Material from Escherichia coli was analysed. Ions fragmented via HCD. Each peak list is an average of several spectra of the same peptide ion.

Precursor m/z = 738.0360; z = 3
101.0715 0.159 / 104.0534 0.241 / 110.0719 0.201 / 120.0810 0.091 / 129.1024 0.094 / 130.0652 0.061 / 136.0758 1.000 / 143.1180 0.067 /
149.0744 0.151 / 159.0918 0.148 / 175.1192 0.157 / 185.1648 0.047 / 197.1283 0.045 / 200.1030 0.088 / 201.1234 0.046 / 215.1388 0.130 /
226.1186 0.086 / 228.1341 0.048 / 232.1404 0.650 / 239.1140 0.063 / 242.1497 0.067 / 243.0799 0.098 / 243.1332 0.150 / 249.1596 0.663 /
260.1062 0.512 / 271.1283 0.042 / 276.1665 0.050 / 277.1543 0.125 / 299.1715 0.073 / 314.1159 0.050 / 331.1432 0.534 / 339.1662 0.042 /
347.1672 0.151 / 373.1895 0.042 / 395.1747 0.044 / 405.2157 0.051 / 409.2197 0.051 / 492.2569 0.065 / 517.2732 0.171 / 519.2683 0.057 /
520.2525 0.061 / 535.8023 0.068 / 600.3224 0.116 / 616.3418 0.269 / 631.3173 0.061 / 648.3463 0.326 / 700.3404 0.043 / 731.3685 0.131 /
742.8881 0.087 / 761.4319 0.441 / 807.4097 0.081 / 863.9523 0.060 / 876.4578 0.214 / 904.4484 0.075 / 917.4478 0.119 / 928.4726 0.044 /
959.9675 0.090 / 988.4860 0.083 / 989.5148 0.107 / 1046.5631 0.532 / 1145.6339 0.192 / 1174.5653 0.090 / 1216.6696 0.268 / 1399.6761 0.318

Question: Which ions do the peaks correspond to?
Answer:
136.08  imm. Y
249.16  a2
232.14  y2
1399.68  y12
616.34  y6
110.07  imm. H
517.27  y5
101.07  imm. Q
175.12  y1
347.17  y3
159.09  imm. W
731.37  y7
277.15  b2
917.45  y8
959.97  y17-NH3++
1174.57  y10
200.10  int(QA)
226.12  int(PQ)
988.49  y9
904.45  y16++
299.17  int(QAV)
242.15  int(LQ)
239.11  int(TH)
405.22  b3
409.22  int(AVTH)
201.12  int(VT)
700.34  y12++

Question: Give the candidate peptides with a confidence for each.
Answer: YLQAVTHPQWAWDVGLN[+0.9840]GR
Estimated confidence: confident, 99%